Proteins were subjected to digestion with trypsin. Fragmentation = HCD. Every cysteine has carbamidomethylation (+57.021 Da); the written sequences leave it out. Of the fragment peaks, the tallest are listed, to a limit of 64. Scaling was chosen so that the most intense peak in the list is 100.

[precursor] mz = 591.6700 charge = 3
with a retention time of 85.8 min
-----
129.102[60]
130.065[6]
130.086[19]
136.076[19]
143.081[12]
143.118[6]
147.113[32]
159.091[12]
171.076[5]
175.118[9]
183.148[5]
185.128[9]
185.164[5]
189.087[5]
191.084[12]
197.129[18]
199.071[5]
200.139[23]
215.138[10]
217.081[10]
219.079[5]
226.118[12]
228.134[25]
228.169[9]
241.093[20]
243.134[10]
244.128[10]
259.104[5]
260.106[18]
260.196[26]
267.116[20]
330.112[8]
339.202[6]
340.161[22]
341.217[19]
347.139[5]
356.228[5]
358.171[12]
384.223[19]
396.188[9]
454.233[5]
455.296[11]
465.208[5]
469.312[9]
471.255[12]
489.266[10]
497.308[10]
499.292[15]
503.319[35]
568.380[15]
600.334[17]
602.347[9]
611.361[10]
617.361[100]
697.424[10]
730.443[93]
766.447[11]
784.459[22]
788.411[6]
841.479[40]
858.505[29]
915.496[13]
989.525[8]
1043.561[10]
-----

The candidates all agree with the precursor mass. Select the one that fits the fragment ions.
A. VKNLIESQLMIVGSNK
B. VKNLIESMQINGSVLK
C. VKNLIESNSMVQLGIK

B

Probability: 0.99
Explained peaks:
ion	m/z
y6	617.36
y7	730.44
y1-H2O	129.10
y8-NH3	841.48
y5	503.32
y1	147.11
y8	858.51
y2	260.20
internal-NL	228.13
internal-NL-CO	200.14
b7	784.46
internal-NGS-H2O	241.09
y1-NH3	130.09
internal-NLI	341.22
internal-MQ	260.11
y6-NH3	600.33
b5	568.38
b8	915.50
internal-NGSV	358.17
internal-SM-CO	191.08
internal-GSV-H2O	226.12
b4	455.30
b7-H2O	766.45
internal-IE	243.13
internal-GSV	244.13
b9	1043.56
b6	697.42
internal-ES	217.08
y4-NH3++	215.14
b2	228.17
internal-KNLI	469.31
internal-NGS	259.10
internal-SM	219.08
internal-SMQ	347.14
internal-KNL	356.23
internal-ES-H2O	199.07
internal-ES-CO	189.09